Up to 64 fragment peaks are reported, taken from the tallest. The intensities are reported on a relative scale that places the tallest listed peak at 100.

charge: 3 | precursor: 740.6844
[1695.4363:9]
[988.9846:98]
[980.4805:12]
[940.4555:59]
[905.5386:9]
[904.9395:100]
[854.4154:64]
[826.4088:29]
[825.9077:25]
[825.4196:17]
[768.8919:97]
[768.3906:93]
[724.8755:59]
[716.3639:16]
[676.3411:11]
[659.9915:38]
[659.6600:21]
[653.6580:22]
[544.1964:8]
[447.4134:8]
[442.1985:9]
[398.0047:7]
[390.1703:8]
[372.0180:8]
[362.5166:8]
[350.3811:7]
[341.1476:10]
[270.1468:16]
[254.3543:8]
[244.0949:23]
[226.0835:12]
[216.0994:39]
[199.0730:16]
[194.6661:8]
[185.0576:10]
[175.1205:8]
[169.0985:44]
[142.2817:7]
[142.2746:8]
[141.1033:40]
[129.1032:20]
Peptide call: NEPATGDSPPLC[+57.0215]RPSTTYTR
Match confidence: near certain, 99%
Other candidates: none
Precursor error: +1.7 ppm
Intensity explained: 85%
Backbone bonds with an ion: 10 of 19
Taxon: Trichoplusia ni
Order not fixed by the main ion series: N1-E2, P10-R13, P14-T19
Assigned peaks: 141.1033 (PA-CO internal) | 169.0985 (PA internal) | 175.1205 (y1) | 216.0994 (a2) | 226.0835 (b2-H2O) | 244.0949 (b2) | 270.1468 (PAT internal) | 341.1476 (b3) | 442.1985 (PATGD internal) | 659.6600 (y18³⁺) | 659.9915 (y18³⁺ iso1) | 676.3411 (y11²⁺) | 716.3639 (y12-NH3²⁺) | 724.8755 (y12²⁺) | 768.3906 (y13²⁺) | 768.8919 (y13²⁺ iso1) | 825.4196 (y7) | 825.9077 (y14²⁺) | 826.4088 (y14²⁺ iso1) | 854.4154 (y15²⁺) | 904.9395 (y16²⁺) | 940.4555 (y17²⁺) | 980.4805 (y18-NH3²⁺) | 988.9846 (y18²⁺)

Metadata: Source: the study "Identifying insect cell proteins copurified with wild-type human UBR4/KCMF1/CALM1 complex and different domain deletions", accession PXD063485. Origin (species): Trichoplusia ni. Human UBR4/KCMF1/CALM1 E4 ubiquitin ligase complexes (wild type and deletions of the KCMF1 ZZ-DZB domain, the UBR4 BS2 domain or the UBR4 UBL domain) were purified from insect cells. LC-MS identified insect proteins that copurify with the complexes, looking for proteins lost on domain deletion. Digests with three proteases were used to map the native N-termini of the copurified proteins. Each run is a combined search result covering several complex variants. Conditions of this sample: strain: High Five cells; material: purified recombinant human UBR4/KCMF1/CALM1 complex with copurified insect proteins; extract: HisTrap affinity and size-exclusion purification. Digestion enzyme: trypsin. Peptides were fragmented with HCD and the spectra were recorded on Orbitrap Exploris 480.